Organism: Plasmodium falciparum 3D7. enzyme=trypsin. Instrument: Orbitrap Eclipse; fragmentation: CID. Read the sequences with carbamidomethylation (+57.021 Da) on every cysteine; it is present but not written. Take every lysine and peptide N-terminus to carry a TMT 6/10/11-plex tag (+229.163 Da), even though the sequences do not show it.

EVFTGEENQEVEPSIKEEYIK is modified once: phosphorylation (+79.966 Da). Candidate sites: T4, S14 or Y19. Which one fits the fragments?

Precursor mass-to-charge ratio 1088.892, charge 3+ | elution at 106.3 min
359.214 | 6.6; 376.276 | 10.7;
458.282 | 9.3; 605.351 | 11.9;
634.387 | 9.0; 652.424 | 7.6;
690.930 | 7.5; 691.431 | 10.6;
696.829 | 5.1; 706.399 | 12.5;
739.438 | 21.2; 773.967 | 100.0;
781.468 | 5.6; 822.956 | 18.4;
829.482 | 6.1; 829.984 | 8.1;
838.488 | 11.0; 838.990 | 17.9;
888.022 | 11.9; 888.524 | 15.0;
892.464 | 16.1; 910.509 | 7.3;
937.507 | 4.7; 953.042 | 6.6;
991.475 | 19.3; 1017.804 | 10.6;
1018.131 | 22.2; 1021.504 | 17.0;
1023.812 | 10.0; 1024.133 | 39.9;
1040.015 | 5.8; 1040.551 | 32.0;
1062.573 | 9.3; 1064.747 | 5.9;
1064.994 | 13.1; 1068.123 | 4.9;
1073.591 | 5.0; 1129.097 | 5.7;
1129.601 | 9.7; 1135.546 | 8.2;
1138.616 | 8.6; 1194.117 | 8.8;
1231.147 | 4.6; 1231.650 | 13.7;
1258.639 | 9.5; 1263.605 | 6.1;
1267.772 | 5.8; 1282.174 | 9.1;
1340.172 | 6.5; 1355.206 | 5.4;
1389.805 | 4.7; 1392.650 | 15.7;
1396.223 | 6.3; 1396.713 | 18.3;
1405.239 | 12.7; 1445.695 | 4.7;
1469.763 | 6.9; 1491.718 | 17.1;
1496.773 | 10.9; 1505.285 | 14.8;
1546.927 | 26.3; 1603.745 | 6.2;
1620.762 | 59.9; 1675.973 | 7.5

With the modification at S14, the peptide reads EVFTGEENQEVEPS[Phospho]IKEEYIK. With the modification on S14 there is a fit to y6^2 at 634.387, y3 at 652.424 and y7^2 at 690.930; with it on Y19 there is not. The evidence from y9^2 at 822.956, b11 at 1491.718 and b12 at 1620.762 fits S14 and not T4.

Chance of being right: 0.99
Annotation:
773.967 y9-H3PO4^2
1620.762 b12
1546.927 y9-H3PO4
822.956 y9^2
838.990 y10-H3PO4^2 13C
1491.718 b11
1021.504 b7
892.464 b6
1392.650 b10
888.524 y11-H3PO4^2 13C
706.399 b4
888.022 y11-H3PO4^2
605.351 b3
838.488 y10-H3PO4^2
376.276 y1
691.431 y7^2 13C
1129.601 b16-H3PO4^2 13C
458.282 b2
634.387 y6^2
1135.546 b8
652.424 y3
690.930 y7^2
1675.973 y10-H3PO4
910.509 y5
359.214 b1
1603.745 b12-NH3
1263.605 b9
1267.772 y6
1129.097 b16-H3PO4^2
781.468 y4
1355.206 y19-H3PO4^2
1073.591 y14-H3PO4^2
1231.147 y17-H3PO4^2